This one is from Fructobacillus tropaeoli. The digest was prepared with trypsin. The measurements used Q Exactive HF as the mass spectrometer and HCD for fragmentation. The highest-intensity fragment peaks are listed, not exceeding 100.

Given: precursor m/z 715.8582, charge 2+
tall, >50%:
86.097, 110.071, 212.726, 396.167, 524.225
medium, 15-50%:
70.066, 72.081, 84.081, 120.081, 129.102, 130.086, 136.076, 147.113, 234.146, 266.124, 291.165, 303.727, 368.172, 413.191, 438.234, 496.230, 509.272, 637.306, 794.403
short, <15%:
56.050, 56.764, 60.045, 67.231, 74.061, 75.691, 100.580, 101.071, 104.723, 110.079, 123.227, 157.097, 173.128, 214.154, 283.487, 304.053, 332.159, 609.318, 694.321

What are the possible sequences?
[Gln->pyro-Glu]-QFHQIGVEAFGSK
Probability: 0.99
Close rivals: none in contention

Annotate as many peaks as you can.
110.071 immonium H
396.167 b3
524.225 b4
86.097 immonium L/I
147.113 y1
291.165 y3
120.081 immonium F
72.081 immonium V
368.172 a3
129.102 y1-H2O
413.191 int(FHQ)
438.234 y4
234.146 y2
84.081 immonium K-NH3
794.403 y8
266.124 int(HQ)
509.272 y5
637.306 b5
496.230 a4
130.086 y1-NH3
101.071 immonium Q
609.318 a5
60.045 immonium S
157.097 int(GV)